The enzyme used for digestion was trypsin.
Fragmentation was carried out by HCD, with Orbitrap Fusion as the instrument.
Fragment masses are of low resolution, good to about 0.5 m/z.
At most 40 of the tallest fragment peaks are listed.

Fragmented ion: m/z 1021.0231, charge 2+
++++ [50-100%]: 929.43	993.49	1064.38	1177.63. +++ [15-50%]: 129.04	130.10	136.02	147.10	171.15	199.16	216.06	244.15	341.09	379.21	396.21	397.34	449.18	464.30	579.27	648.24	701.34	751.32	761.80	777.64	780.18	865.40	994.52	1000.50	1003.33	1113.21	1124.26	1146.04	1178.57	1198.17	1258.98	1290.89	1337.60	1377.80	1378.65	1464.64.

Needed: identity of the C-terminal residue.
Residue: lysine (K).

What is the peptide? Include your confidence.
  VVSQYSSLLAPMSVDAVM[+15.9949]K [near certain]

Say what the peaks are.
y1-H2O (129.04), immonium Y (136.02), y1 (147.10), a2 (171.15), b2 (199.16), b4-H2O (396.21), b4-NH3 (397.34), y4 (464.30), y5 (579.27), b7 (751.32), y9 (993.49), y9 iso1 (994.52), y10 (1064.38), y11 (1177.63), y11 iso1 (1178.57), y13 (1377.80), y13 iso1 (1378.65), y14 (1464.64)

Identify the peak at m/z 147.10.
The peak at m/z 147.10 is assigned to y1, which represents the last residue (K), charge 1+.

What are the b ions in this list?
b2 and b7.

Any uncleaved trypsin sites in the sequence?
Zero missed sites.

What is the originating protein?
T-complex protein 1 subunit delta (cct4.S, Q5XGW4), residues 177 to 195 (other genes whose proteins hold it: 1).